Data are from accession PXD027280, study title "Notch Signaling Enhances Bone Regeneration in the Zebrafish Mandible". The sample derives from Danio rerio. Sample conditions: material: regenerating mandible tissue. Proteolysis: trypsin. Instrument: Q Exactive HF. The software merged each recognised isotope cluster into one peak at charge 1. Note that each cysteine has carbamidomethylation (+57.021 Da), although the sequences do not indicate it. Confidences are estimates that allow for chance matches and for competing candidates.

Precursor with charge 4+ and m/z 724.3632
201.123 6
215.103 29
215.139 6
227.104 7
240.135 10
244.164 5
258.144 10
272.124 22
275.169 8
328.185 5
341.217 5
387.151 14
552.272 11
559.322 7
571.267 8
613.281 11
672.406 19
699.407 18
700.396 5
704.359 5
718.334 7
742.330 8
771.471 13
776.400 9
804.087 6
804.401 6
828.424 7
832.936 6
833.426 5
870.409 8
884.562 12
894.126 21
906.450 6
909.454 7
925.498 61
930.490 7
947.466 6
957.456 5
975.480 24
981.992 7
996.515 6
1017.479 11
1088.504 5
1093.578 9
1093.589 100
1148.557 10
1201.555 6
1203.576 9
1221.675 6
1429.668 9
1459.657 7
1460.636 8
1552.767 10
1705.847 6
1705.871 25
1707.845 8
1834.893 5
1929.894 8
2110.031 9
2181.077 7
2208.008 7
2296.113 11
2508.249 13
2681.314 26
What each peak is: 275.17 [y2 +QK] | 699.41 [y6] | 828.42 [y7 +E] | 925.50 [y8 +P] | 996.52 [y9 +A] | 1093.59 [y10 +P] | 1221.68 [y11 +K] | 1705.87 [y15] | 1834.89 [y16 +E] | 981.99 [y17²⁺ +K] | 2110.03 [y18 +F] | 2181.08 [y19 +A] | 2296.11 [y20 +D] | 1148.56 [y20²⁺] | 2508.25 [y22 +VL] | 894.13 [y24³⁺ +GD] | 215.10 [b2 +DV] | 272.12 [b3 +G] | 387.15 [b4 +D] | 258.14 [y2-NH3] | 909.45 [y16-NH3²⁺] | 328.19 [DVL internal] | 613.28 [PEEEK internal]
Ranking:
  DVGDVLDAFKEPEEEKPAPEPEVVQK - 99%
Monoisotopic mass: 2893.4233 Da; Cleavages seen: 16 of 25; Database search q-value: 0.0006